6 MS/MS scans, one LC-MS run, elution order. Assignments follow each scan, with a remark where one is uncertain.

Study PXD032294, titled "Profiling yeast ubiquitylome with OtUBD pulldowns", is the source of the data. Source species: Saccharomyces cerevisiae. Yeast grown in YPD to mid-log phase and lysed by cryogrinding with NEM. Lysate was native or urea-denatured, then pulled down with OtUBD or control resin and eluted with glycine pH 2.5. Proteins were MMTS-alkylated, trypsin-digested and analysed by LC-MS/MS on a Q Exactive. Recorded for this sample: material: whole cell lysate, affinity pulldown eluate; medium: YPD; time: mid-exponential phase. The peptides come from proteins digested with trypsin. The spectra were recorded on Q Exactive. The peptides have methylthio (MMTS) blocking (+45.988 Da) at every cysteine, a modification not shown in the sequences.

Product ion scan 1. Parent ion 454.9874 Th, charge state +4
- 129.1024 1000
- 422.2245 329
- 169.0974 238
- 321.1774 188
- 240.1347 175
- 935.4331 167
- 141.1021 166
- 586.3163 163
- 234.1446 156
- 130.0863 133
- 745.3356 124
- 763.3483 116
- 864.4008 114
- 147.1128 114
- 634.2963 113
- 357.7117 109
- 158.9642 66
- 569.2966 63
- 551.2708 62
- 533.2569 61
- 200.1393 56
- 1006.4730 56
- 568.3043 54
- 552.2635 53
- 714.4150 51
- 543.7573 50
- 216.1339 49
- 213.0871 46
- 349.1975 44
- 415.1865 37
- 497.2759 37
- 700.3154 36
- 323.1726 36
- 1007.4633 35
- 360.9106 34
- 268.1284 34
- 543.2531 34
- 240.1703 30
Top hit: KKEEAKPAATET(-h2o)ETSSK (prob. 80%)
Interpreted peaks:
129.1024,b(2) 2+
130.0863,y(1)-NH3
141.1021,int PA-CO
147.1128,y(1)
169.0974,int PA
200.1393,int AK
213.0871,int ET(-h2o)
216.1339,y(2)-H2O
234.1446,y(2)
240.1347,int PAA
240.1703,b(2)-NH3
321.1774,y(3)
349.1975,b(6)-NH3 2+
357.7117,b(6) 2+
422.2245,y(4)
497.2759,b(4)-H2O
533.2569,y(5)-H2O
543.7573,y(11)-NH3 2+
551.2708,y(5)
552.2635,y(11) 2+
568.3043,b(5)-H2O
569.2966,b(5)-NH3
586.3163,b(5)
714.4150,b(6)
745.3356,y(7)-H2O
763.3483,y(7)
864.4008,y(8)
935.4331,y(9)
1006.4730,y(10)

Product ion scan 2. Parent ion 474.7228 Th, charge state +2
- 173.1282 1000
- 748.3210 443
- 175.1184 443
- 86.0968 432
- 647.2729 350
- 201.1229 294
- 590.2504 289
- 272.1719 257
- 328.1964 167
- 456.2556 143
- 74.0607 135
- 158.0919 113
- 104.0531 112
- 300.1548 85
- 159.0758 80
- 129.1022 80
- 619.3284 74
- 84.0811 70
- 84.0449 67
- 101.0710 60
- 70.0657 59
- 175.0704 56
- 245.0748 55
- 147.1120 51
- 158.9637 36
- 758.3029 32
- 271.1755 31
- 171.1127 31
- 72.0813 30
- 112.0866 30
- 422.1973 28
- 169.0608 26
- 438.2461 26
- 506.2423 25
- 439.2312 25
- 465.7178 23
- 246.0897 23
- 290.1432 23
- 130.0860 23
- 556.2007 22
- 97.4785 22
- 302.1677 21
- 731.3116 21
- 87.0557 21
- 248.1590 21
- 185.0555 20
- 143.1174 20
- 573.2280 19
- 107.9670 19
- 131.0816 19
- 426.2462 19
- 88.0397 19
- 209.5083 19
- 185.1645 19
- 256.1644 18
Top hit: SLTGN(deam)GQDR (prob. 90%); alternatively SLTGNGQ(deam)DR (prob. 5%)
Chemical formula: C36H61N13O17; Calculated monoisotopic mass: 947.4308 Da
Interpreted peaks under the best match:
74.0607,immonium T
84.0449,immonium Q-NH3
86.0968,immonium L/I
88.0397,immonium D
101.0710,immonium Q
112.0866,immonium R-NH3
131.0816,int TG-CO
158.0919,y(1)-NH3
159.0758,int TG
173.1282,a(2)
175.1184,y(1)
201.1229,b(2)
290.1432,y(2)
302.1677,b(3)
422.1973,y(8)-H2O 2+
465.7178,prec-H2O 2+
573.2280,y(5)-NH3
590.2504,y(5)
647.2729,y(6)
748.3210,y(7)

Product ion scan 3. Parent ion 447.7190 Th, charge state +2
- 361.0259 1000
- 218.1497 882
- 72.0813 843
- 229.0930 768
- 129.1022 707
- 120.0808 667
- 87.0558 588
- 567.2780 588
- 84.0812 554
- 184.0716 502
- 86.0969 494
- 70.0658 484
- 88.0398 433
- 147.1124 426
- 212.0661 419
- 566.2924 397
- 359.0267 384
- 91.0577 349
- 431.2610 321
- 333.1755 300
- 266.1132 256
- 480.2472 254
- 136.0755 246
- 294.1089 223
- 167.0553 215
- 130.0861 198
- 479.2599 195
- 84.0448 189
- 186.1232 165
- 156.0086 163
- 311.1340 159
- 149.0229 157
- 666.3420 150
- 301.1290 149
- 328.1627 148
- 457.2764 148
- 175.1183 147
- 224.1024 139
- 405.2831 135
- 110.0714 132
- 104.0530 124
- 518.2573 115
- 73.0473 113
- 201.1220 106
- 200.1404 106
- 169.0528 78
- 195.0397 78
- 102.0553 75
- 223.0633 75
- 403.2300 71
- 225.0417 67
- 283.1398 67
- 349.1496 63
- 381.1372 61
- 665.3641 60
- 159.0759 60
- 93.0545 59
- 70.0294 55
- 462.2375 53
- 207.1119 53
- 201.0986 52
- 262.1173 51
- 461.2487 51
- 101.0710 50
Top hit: NNVSFN(deam)AK (prob. 99%)
Chemical formula: C38H59N11O14; Calculated monoisotopic mass: 893.4243 Da
Interpreted peaks:
72.0813,immonium V
84.0812,immonium K-NH3
87.0558,a(1)
120.0808,immonium F
129.1022,y(1)-H2O
130.0861,y(1)-NH3
147.1124,y(1)
200.1404,y(2)-H2O
201.0986,a(2)
201.1220,y(2)-NH3
212.0661,b(2)-NH3
218.1497,y(2)
229.0930,b(2)
311.1340,b(3)-NH3
328.1627,b(3)
333.1755,y(3)
462.2375,y(4)-H2O
480.2472,y(4)
567.2780,y(5)
666.3420,y(6)

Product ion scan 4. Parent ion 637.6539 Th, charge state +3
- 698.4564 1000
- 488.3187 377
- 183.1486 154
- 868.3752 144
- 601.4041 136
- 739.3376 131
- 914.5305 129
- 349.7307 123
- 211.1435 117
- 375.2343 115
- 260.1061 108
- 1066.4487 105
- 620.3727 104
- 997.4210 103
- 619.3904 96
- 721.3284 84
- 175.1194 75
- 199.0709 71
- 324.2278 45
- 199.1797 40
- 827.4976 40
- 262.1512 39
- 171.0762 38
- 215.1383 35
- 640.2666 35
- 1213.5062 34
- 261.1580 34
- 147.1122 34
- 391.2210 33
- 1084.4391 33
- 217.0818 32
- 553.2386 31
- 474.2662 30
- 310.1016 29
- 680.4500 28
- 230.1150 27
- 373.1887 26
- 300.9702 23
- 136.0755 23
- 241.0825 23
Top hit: TQAHN(deam)SVEESEPIIISR (prob. 95%)
Chemical formula: C80H131N23O31; Calculated monoisotopic mass: 1909.9381 Da
Interpreted peaks:
175.1194,y(1)
183.1486,int PI-CO
199.0709,int ES-H2O
211.1435,int PI
217.0818,int ES
230.1150,b(2)
262.1512,y(2)
324.2278,int PII
349.7307,y(6) 2+
375.2343,y(3)
488.3187,y(4)
553.2386,b(5)
601.4041,y(5)
640.2666,b(6)
680.4500,y(6)-H2O
698.4564,y(6)
721.3284,b(7)-H2O
739.3376,b(7)
827.4976,y(7)
868.3752,b(8)
914.5305,y(8)
997.4210,b(9)
1066.4487,b(10)-H2O
1213.5062,b(11)

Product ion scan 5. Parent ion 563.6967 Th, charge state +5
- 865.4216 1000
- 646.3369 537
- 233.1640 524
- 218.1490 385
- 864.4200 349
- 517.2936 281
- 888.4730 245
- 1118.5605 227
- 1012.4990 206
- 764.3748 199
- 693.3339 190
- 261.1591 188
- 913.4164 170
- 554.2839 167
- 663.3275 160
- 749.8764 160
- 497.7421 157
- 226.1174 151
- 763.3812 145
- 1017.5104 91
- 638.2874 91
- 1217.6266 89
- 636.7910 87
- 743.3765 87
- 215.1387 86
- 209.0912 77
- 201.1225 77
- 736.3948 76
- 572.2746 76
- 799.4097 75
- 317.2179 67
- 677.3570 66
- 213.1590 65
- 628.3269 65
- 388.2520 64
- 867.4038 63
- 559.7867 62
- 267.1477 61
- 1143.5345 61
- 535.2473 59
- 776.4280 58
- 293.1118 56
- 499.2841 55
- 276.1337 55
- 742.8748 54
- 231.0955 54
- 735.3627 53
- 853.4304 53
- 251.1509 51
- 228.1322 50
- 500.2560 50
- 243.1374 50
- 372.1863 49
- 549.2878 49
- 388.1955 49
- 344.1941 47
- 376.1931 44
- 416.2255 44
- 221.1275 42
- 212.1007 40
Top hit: INKYESSPSHIELVVTEK(gg)EEAVAK (prob. 90%)
Chemical formula: C123H200N32O43; Calculated monoisotopic mass: 2813.4447 Da
Interpreted peaks:
201.1225,y(2)-NH3
218.1490,y(2)
228.1322,b(2)
317.2179,y(3)
388.2520,y(4)
499.2841,y(5)-H2O
500.2560,b(13) 3+
517.2936,y(5)
535.2473,int NKYE
559.7867,y(9) 2+
572.2746,b(10) 2+
628.3269,y(6)-H2O
646.3369,y(6)
677.3570,int PSHIEL
693.3339,b(12) 2+
735.3627,b(6)
749.8764,b(13) 2+
799.4097,b(14) 2+
888.4730,y(7)
1017.5104,y(8)
1118.5605,y(9)
1143.5345,b(10)
1217.6266,y(10)

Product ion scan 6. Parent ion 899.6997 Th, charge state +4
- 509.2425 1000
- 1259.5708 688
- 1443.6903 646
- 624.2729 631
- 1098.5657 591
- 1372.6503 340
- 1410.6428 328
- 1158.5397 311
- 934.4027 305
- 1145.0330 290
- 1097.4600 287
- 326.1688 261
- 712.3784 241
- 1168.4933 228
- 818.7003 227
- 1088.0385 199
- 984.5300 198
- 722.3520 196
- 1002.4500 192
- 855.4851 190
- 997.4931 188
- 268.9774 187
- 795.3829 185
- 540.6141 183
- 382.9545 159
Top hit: AKKEELGVENPLDGIATSPVHEIAYFYN(deam)GYNR (prob. 90%)
Chemical formula: C162H243N41O52; Calculated monoisotopic mass: 3594.7631 Da
Interpreted peaks:
326.1688,int PLD
509.2425,y(4)
624.2729,y(5)
712.3784,b(13) 2+
855.4851,b(8)
934.4027,y(7)
984.5300,b(9)
1097.4600,y(8)
1098.5657,b(10)
1168.4933,y(9)
1410.6428,y(11)